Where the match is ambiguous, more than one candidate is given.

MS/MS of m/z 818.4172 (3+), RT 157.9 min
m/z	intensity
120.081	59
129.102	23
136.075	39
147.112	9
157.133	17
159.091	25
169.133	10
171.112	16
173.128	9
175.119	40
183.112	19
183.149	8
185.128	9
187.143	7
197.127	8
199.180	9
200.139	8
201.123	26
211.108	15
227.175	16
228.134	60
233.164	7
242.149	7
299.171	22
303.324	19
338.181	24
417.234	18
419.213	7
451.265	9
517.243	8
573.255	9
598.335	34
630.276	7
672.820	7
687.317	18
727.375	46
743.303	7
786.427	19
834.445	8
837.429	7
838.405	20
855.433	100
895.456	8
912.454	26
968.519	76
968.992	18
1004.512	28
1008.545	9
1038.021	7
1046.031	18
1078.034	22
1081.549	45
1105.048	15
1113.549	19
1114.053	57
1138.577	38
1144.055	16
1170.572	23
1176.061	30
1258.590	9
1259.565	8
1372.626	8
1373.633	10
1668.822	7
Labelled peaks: 120.081 immonium F, 136.075 immonium Y, 157.133 int(AI-28), 175.119 y_1, 185.128 int(AI), 199.180 int(LL-28), 200.139 a_2, 211.108 b_2-17, 227.175 int(LL), 228.134 b_2, 242.149 int(LQ), 299.171 b_3, 338.181 y_2, 419.213 y_6-18^2, 451.265 y_3, 517.243 b_5, 598.335 y_4, 727.375 y_5, 786.427 b_7, 837.429 y_6-18, 838.405 y_6-17, 855.433 y_6, 912.454 y_14^2, 968.519 y_7, 968.992 y_15^2, 1004.512 y_16^2, 1046.031 y_17-64^2, 1078.034 y_17^2, 1081.549 y_18-64^2, 1105.048 y_18-17^2, 1113.549 y_18^2, 1138.577 y_19-64^2, 1170.572 y_19^2, 1258.590 b_11, 1372.626 b_12, 1373.633 b_12 M+1
Assignment: INAM[Oxidation]AIRPDMENLLQEFLYR
Assignment confidence: 0.99
Modified residues: oxidation on M4
Molecular formula: C108H173N29O32S2
Precursor mass error: +2.2 ppm
Intensity explained: 70%
Cleavages seen: 16 of 19
Order not shown by the fragments: P8-E11

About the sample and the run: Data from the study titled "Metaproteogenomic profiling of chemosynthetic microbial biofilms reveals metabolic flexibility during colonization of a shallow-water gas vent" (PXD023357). Proteins were proteolysed with trypsin.